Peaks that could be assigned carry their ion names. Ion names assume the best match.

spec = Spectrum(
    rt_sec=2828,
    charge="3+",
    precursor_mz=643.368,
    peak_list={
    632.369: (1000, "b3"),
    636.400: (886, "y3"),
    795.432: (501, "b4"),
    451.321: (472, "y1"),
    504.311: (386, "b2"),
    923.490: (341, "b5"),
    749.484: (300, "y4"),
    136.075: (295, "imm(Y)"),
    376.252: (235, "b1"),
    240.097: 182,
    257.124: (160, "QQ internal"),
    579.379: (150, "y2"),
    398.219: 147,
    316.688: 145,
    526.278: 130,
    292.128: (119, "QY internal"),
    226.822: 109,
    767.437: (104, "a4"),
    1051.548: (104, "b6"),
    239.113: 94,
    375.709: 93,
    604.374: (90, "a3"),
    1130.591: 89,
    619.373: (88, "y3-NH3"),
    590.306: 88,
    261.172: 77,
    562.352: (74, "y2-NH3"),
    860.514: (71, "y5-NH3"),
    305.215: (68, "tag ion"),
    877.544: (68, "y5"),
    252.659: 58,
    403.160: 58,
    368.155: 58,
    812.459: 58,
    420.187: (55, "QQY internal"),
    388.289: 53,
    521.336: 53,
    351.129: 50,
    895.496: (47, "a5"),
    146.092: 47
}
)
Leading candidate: [TMTpro]-AQQYQQQLGQK[TMTpro] 99%
Modifications: a TMTpro tag on the N-terminus and a TMTpro tag on K11
Chemical formula: C72[13C]14H140N20[15N]4O25
Explained intensity: 78%

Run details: Digestion was done with trypsin. Source instrument: Orbitrap Fusion Lumos.